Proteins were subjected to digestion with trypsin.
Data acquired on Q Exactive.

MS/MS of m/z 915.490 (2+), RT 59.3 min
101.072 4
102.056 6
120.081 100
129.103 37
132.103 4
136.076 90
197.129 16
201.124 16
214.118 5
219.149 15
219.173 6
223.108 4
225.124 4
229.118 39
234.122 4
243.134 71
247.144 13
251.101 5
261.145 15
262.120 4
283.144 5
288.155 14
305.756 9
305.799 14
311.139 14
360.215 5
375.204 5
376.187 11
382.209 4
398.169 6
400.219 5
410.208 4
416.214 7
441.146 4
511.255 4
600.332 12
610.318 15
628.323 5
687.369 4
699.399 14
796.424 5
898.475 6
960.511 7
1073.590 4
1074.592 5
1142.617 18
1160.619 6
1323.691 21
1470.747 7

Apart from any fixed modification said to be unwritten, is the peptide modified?
No.

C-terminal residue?
Leucine or isoleucine, L/I.

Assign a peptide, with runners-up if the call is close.
#1 KAGTELVNFLSYFVEL (prob. 99%)

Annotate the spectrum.
102.056 is Imm-E; 120.081 is Imm-F; 132.103 is y1; 136.076 is Imm-Y; 201.124 is internal-LS; 214.118 is internal-VN; 219.149 is internal-FV-CO; 223.108 is internal-SY-CO; 229.118 is internal-VE; 243.134 is y2-H2O; 247.144 is internal-FV; 251.101 is internal-SY; 261.145 is y2; 283.144 is internal-YF-CO; 311.139 is internal-YF; 360.215 is y3; 375.204 is internal-NFL; 376.187 is internal-FVE; 398.169 is internal-SYF; 410.208 is internal-YFV; 511.255 is internal-FLSY; 600.332 is b6; 699.399 is b7; 796.424 is b8-NH3; 960.511 is b9; 1073.590 is b10; 1074.592 is b10 isotope; 1142.617 is b11-H2O; 1160.619 is b11; 1323.691 is b12; 1470.747 is b13